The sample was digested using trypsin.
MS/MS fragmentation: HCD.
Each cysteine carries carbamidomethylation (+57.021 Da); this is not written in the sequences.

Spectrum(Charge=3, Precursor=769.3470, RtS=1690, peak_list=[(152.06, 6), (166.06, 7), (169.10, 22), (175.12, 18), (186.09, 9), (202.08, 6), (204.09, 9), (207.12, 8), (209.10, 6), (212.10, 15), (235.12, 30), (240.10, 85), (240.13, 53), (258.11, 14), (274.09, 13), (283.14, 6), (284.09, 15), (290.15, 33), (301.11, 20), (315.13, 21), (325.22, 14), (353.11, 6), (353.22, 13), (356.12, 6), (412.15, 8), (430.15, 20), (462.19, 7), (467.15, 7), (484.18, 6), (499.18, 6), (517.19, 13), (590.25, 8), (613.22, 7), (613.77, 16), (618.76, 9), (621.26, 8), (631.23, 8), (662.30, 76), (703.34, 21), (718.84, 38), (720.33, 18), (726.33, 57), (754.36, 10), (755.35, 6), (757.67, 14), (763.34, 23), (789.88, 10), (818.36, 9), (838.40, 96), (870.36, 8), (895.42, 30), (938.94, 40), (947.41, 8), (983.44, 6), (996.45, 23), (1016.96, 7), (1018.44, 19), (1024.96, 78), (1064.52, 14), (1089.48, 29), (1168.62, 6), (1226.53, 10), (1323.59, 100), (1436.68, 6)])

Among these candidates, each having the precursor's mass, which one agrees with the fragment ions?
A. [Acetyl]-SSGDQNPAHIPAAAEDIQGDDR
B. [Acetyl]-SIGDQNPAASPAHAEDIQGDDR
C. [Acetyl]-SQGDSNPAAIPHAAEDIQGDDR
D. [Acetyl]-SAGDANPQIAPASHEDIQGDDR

Choice C ([Acetyl]-SQGDSNPAAIPHAAEDIQGDDR).

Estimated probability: 0.99
Annotation:
1323.59  y12+
838.40  y16++
240.10  b2-H2O+
1024.96  y20++
662.30  y12++
726.33  y21+++
240.13  int PAA
938.94  y18++
718.84  y13++
290.15  y2+
235.12  int PH
895.42  y17++
1089.48  y10+
996.45  y19++
763.34  precursor-H2O+++
169.10  int PA
315.13  b3+
703.34  y6+
301.11  int QGD
430.15  b4+
1018.44  y9+
175.12  y1+
613.77  y11++
212.10  int NP
258.11  b2+
353.22  int PAAI
517.19  b5+
1226.53  y11+
754.36  y14++
789.88  y15++
818.36  y7+
186.09  int QG
621.26  int PHAAED
412.15  b4-H2O+
947.41  y8+
631.23  b6+
870.36  b9+
590.25  y5+
207.12  int PH-CO
613.22  b6-H2O+
462.19  y4+
202.08  int SN
983.44  b10+
1436.68  y13+
209.10  int HA
283.14  int NPA
499.18  b5-H2O+